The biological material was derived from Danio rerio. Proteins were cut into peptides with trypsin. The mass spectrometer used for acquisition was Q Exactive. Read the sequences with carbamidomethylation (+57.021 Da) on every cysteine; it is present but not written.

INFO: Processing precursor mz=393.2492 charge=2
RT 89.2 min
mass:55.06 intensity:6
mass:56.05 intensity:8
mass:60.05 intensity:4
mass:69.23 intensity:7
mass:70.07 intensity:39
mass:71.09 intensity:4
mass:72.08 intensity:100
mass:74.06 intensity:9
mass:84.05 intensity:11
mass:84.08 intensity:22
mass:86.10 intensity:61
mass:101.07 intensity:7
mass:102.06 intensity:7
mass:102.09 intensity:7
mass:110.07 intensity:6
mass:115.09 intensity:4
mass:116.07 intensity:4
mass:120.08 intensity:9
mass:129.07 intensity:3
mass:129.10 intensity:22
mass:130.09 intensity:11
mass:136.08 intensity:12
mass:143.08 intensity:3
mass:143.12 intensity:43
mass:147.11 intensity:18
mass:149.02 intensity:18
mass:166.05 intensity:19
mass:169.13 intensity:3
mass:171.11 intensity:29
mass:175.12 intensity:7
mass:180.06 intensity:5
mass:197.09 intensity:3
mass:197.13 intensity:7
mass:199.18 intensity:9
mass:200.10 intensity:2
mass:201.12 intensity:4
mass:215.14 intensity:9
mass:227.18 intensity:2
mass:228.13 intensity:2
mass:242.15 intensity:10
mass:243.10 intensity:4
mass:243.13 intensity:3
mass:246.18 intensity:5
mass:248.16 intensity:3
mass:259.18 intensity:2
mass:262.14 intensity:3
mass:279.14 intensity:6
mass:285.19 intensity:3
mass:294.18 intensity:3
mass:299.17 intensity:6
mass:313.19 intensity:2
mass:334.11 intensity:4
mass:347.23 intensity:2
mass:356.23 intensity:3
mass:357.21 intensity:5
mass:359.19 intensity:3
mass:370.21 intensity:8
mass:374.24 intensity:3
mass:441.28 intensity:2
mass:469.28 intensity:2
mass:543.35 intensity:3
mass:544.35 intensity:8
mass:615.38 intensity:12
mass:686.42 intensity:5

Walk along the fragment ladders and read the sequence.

With a charge of 2+, the precursor at m/z 393.2492 amounts to 784.484 Da as a neutral molecule.

y series, read from the C-terminus, starting from water plus a proton (19.018):
y1 147.11: +128.09 = K
y2 246.18: +99.07 = V
y3 374.24: +128.06 = Q
y5 544.35: +170.11 = possibly A + V, or G + L/I (order not shown)
y6 615.38: +71.03 = A
y7 686.42: +71.04 = A
MH+ - last y ion: 99.07 = V

b ladder as read from the N-terminus, with a proton (1.007) as the base:
b2 171.11: +170.10 = possibly A + V, or G + L/I (order not shown)
b3 242.15: +71.04 = A
b4 299.17: +57.02 = G

Between the cleavages of b 299.17 and y 374.24, by the precursor mass: 113.09 = L/I

Peptide match VAAGLQVK; calc. mass 784.481 Da. The ladders do not distinguish L from I.

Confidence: very high, 99%
Peaks accounted for:
72.08	Imm-V
84.05	Imm-Q-NH3
84.08	Imm-K-NH3
86.10	Imm-L/I
101.07	Imm-Q
115.09	int. AA-CO
129.07	int. AG
129.10	y1-H2O+
130.09	y1-NH3+
143.08	int. AA
143.12	a2+
147.11	y1+
171.11	b2+
200.10	int. AAG
228.13	int. QV
242.15	b3+
246.18	y2+
299.17	b4+
313.19	int. AAGL
356.23	y3-H2O+
357.21	y3-NH3+
370.21	int. AGLQ
374.24	y3+
544.35	y5+
615.38	y6+
686.42	y7+